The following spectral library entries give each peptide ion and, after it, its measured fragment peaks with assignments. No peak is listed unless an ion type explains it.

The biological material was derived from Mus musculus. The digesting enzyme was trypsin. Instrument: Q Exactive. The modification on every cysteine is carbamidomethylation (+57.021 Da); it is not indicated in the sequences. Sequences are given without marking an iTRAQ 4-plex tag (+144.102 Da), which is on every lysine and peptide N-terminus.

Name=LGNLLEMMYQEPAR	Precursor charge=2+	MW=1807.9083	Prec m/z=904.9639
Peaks
104.053[6] [immonium M]
136.076[21] [immonium Y]
145.108[58] [cleaved tag]
158.092[14] [y1-NH3]
169.097[12] [internal PA]
175.119[65] [y1]
229.129[8] [y2-NH3]
230.198[21] [a1]
243.133[8] [internal LE]
258.109[8] [internal QE]
258.193[49] [b1]
285.154[10] [internal GNL]
292.130[11] [internal YQ]
315.215[9] [b2]
326.182[39] [y3-NH3]
343.208[70] [y3]
401.263[25] [a3]
429.258[100] [b3]
472.251[8] [y4]
514.347[40] [a4]
542.342[62] [b4]
600.311[10] [y5]
655.426[21] [b5]
763.374[16] [y6]
784.469[37] [b6]
894.414[19] [y7]
915.512[23] [b7]
1025.453[35] [y8]
1046.546[7] [b8]
1136.486[6] [y9-H2O]
1154.499[37] [y9]
1267.580[32] [y10]
1380.661[13] [y11]
1494.696[6] [y12]
END
Confidence: near certain, 99%